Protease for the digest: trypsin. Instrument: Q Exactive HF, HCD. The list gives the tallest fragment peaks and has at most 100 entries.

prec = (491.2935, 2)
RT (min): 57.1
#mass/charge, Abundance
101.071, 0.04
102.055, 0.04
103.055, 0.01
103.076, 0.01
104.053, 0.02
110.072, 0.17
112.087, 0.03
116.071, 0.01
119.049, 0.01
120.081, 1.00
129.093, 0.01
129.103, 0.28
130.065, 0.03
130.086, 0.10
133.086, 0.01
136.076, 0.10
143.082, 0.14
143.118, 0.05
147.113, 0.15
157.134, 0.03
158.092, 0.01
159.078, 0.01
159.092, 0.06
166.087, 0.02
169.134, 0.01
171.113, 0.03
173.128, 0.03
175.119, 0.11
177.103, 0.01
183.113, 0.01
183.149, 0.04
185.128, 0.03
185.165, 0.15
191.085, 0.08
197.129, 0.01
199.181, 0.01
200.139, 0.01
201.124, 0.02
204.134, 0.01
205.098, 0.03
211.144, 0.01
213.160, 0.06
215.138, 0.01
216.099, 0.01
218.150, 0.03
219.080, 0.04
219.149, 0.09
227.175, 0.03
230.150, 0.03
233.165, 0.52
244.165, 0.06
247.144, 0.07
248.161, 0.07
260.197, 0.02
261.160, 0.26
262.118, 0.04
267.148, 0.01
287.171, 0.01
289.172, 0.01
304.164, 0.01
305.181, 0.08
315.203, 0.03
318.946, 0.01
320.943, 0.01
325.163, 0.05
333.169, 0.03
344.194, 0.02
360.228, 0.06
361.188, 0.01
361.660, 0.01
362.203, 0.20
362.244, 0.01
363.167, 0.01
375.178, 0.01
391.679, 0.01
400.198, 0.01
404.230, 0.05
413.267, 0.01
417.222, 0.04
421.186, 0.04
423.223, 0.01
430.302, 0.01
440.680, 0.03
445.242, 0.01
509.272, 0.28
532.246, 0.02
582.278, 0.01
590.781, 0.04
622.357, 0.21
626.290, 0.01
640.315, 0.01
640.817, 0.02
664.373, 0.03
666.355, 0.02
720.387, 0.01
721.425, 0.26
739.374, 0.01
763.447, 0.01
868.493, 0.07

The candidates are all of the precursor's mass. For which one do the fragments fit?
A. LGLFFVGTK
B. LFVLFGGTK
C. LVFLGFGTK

LFVLFGGTK (B).

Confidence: secure, 99%
Fragment assignments:
147.113  y_1 +K
248.161  y_2 +T
305.181  y_3 +G
362.203  y_4 +G
509.272  y_5 +F
622.357  y_6 +L
721.425  y_7 +V
868.493  y_8 +F
261.160  b_2 +LF
360.228  b_3 +V
129.103  y_1-H2O
130.086  y_1-NH3
230.150  y_2-H2O
287.171  y_3-H2O
344.194  y_4-H2O
233.165  a_2
159.078  internal GT
177.103  internal FG-CO
185.165  internal VL-CO
205.098  internal FG
213.160  internal VL
216.099  internal GGT
219.149  internal FV-CO
247.144  internal FV
262.118  internal FGG
363.167  internal FGGT
120.081  imm. F